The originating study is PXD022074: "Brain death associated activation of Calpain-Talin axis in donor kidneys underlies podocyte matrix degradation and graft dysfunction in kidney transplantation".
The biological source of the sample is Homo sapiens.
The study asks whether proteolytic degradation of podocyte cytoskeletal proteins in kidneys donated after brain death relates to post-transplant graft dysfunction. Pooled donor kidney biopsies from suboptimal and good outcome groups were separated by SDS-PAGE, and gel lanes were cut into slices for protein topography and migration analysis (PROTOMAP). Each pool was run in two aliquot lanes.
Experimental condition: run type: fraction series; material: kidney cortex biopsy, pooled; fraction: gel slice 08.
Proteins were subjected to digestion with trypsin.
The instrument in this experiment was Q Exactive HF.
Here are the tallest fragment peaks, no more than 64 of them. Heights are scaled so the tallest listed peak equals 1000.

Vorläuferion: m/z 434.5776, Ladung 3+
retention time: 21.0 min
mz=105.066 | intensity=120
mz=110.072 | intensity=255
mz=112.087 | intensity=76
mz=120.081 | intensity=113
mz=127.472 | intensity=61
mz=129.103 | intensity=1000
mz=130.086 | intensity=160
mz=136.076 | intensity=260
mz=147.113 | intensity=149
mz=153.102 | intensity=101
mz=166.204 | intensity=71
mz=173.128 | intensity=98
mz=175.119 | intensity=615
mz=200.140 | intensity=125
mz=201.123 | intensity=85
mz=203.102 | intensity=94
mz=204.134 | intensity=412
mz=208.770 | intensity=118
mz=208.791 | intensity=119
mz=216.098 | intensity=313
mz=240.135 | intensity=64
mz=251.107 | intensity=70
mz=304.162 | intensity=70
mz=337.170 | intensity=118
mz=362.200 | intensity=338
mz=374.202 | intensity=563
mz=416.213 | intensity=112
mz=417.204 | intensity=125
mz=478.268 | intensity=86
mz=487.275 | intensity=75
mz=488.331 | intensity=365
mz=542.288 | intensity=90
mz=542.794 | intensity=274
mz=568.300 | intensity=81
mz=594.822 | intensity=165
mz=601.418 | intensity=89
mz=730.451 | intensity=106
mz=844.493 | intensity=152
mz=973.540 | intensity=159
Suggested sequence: ISQENEIGKKR (99%)
Elemental formula: C54H96N18O19 | Calculated monoisotopic mass: 1300.7099 Da | Precursor error: +0.8 ppm | Share of listed intensity explained: 31% | Bond coverage: 8 of 10 | Taxon: Homo sapiens
Marked peaks: {"R-NH3 immonium": 112.087, "a2": 173.128, "y1": 175.119, "b2": 201.123, "y8-H2O²⁺": 478.268, "y8²⁺": 487.275, "y4": 488.331, "y9-NH3²⁺": 542.794, "y10²⁺": 594.822, "y5": 601.418, "y6": 730.451, "y7": 844.493, "y8": 973.540}